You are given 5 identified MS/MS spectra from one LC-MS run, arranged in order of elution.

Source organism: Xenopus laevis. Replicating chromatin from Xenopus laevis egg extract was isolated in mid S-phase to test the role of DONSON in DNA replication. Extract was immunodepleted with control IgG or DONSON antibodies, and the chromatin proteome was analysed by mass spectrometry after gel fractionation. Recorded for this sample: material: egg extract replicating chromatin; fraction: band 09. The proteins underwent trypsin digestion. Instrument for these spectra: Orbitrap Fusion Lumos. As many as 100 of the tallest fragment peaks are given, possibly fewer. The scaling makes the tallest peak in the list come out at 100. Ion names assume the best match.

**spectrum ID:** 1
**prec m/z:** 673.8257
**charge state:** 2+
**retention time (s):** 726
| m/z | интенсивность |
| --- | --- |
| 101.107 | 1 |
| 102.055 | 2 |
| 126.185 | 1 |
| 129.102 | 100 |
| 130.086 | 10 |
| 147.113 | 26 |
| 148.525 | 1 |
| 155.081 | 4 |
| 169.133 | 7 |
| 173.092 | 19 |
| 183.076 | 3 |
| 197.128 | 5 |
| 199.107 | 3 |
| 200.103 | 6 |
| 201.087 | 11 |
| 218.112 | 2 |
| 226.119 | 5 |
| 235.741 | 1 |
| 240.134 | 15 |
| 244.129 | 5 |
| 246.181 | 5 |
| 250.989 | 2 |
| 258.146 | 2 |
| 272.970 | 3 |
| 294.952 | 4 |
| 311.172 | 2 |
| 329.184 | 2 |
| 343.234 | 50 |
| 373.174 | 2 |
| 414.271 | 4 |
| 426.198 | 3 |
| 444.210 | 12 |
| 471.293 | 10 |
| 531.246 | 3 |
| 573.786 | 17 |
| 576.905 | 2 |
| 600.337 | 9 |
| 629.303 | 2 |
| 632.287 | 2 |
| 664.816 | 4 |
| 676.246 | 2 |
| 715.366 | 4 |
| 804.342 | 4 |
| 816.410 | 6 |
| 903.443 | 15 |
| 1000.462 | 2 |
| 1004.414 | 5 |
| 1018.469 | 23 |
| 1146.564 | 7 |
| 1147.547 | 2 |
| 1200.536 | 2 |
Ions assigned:
147.113,y1
246.181,y2
343.234,y3
414.271,y4
471.293,y5
600.337,y6
715.366,y7
816.410,y8
903.443,y9
1018.469,y10
1146.564,y11
573.786,y11^2
201.087,b2
329.184,b3
444.210,b4
531.246,b5
632.287,b6
1004.414,b10
1200.536,b12
129.102,y1-H2O
130.086,y1-NH3
1000.462,y10-H2O
629.303,y12-H2O^2
183.076,b2-H2O
311.172,b3-H2O
426.198,b4-H2O
173.092,a2
664.816,p-H2O^2
169.133,internal-PV-CO
197.128,internal-PV
226.119,internal-GAP
244.129,internal-KD
258.146,internal-Q[Deamidated]K
373.174,internal-Q[Deamidated]KD
101.107,imm K
102.055,imm E
First choice: AQ[Deamidated]KDSTDEGAPVK - 98%

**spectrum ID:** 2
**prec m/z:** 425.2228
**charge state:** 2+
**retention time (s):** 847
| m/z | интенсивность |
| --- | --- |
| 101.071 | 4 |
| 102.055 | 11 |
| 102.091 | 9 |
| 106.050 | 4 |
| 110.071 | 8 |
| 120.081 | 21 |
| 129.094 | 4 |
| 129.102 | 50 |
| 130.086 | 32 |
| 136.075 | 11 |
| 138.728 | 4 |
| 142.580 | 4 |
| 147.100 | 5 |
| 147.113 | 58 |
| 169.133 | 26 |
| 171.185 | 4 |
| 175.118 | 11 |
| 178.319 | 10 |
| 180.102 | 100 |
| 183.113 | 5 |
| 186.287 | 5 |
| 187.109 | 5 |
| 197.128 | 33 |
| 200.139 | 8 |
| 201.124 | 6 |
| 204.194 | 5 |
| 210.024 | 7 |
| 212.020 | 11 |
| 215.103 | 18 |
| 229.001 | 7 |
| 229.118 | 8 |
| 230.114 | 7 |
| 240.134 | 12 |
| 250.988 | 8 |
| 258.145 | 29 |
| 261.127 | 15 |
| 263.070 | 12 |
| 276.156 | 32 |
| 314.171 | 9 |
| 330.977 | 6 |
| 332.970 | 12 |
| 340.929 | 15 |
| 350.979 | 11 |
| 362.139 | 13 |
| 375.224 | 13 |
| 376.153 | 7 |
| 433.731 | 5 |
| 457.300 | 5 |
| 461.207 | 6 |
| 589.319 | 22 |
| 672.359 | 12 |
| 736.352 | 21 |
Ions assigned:
147.113,y1
276.156,y2
375.224,y3
589.319,y5
736.352,y6
261.127,b2
376.153,b3
129.102,y1-H2O
130.086,y1-NH3
258.145,y2-H2O
672.359,y6-CH4SO
197.128,b2-CH4SO
314.171,internal-DVV
362.139,internal-M[Oxidation]DV
461.207,internal-M[Oxidation]DVV
102.055,imm E
First choice: LM[Oxidation]DVVEK - 98%

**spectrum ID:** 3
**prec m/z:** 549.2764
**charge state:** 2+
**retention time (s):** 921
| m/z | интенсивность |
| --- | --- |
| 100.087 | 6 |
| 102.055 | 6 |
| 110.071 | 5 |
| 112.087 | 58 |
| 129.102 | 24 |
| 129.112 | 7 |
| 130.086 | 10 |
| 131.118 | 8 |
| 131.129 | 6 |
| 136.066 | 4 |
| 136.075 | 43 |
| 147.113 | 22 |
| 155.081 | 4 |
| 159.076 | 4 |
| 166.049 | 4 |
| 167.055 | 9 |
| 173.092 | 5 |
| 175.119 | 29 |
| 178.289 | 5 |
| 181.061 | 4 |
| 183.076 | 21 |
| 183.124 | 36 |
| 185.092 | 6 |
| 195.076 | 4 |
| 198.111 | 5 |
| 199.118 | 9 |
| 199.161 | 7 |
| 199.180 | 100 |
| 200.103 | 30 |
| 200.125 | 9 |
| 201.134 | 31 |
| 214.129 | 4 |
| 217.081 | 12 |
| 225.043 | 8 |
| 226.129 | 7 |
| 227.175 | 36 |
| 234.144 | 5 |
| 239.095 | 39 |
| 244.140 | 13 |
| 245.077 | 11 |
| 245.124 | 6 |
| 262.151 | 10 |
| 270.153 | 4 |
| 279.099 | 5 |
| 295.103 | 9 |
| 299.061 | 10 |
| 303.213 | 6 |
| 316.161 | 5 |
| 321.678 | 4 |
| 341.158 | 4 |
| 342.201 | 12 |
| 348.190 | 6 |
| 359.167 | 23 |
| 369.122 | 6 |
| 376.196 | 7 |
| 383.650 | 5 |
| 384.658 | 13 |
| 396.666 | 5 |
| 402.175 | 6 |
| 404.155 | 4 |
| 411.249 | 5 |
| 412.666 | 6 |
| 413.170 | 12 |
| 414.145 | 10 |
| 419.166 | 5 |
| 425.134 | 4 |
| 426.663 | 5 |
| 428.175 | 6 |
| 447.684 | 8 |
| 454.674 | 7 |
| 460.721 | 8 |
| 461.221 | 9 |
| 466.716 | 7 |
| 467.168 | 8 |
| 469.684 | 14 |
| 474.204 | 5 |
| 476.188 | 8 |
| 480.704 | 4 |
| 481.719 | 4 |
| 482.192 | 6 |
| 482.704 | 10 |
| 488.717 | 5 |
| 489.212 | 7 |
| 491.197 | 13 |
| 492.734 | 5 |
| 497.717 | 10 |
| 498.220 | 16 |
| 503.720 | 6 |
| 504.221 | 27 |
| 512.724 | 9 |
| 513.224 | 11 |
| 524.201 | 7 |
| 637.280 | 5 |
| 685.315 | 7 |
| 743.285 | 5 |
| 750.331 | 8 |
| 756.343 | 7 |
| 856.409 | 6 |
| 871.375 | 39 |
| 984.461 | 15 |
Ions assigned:
147.113,y1
234.144,y2
348.190,y3
685.315,y6
756.343,y7
871.375,y8
984.461,y9
492.734,y9^2
227.175,b2
342.201,b3
129.102,y1-H2O
130.086,y1-NH3
199.180,a2
First choice: ILDATVDNSK plus a sodium ion in place of a proton (+21.982 Da), site not determined - 90%

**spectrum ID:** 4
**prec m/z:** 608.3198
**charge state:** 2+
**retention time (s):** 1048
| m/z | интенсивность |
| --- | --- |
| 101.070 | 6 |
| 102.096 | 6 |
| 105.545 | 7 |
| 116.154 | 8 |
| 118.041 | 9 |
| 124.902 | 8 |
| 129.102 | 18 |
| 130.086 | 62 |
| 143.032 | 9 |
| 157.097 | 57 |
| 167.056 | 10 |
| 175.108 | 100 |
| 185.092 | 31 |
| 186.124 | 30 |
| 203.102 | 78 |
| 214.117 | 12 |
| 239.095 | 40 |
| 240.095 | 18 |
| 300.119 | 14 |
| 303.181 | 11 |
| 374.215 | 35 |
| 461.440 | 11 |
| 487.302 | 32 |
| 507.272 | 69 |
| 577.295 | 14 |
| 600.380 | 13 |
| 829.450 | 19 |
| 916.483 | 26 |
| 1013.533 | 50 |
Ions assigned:
303.181,y2
374.215,y3
487.302,y4
600.380,y5
829.450,y7
916.483,y8
1013.533,y9
507.272,y9^2
203.102,b2
185.092,b2-H2O
175.108,a2
300.119,internal-PSD
101.070,imm Q
First choice: TTPSDNLLAQR - 99%

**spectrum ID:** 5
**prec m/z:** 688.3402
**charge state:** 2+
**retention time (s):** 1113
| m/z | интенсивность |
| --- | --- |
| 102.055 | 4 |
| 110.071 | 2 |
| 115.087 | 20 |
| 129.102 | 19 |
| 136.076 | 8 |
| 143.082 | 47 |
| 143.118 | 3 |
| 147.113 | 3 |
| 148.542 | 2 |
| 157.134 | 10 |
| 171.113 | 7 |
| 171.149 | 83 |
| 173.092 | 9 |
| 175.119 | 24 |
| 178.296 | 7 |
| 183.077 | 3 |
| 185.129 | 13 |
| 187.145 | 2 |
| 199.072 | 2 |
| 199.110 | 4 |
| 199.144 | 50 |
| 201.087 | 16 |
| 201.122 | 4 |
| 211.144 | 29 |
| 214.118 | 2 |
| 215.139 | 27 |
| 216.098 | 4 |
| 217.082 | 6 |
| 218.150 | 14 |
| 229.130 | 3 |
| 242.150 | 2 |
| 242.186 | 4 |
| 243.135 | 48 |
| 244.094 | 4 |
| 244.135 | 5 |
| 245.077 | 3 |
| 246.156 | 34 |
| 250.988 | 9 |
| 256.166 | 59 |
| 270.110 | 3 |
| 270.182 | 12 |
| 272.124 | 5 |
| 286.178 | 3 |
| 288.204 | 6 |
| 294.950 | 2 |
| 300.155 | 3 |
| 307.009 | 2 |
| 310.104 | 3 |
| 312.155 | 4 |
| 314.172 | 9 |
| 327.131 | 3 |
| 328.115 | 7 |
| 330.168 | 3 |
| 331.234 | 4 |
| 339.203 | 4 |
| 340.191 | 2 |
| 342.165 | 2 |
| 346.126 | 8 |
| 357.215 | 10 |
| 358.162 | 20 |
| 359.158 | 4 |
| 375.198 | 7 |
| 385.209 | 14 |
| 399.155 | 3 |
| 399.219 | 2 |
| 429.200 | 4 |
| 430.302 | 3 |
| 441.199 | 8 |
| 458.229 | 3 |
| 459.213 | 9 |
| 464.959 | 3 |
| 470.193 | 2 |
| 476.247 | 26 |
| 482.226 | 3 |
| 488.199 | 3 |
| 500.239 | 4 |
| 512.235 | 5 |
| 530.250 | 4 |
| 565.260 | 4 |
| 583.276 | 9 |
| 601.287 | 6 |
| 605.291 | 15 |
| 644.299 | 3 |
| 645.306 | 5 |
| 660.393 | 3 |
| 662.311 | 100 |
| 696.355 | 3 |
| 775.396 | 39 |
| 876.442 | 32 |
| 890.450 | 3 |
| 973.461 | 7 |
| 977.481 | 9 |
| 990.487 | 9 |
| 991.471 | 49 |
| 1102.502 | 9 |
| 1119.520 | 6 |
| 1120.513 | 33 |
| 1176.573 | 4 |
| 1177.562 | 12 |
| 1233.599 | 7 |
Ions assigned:
175.119,y1
246.156,y2
375.198,y3
476.247,y4
605.291,y5
662.311,y6
775.396,y7
876.442,y8
991.471,y9
1120.513,y10
1233.599,y11
143.082,b2
256.166,b3
385.209,b4
500.239,b5
601.287,b6
229.130,y2-NH3
644.299,y6-H2O
973.461,y9-H2O
1102.502,y10-H2O
482.226,b5-H2O
583.276,b6-H2O
696.355,b7-H2O
115.087,a2
357.215,a4
143.118,internal-LG-CO
157.134,internal-AL-CO
171.113,internal-LG
173.092,internal-EA-CO
183.077,internal-EA-H2O
185.129,internal-AL
187.145,internal-TL-CO
199.072,internal-N[Deamidated]T-H2O
201.087,internal-EA
215.139,internal-TL
217.082,internal-N[Deamidated]T
243.135,internal-LE
245.077,internal-EN[Deamidated]
300.155,internal-LGE
312.155,internal-N[Deamidated]TL-H2O
314.172,internal-ALE
328.115,internal-EN[Deamidated]T-H2O
330.168,internal-N[Deamidated]TL
346.126,internal-EN[Deamidated]T
358.162,internal-LEN[Deamidated]
429.200,internal-ALEN[Deamidated]
102.055,imm E
First choice: AALEN[Deamidated]TLGETEAR - 99%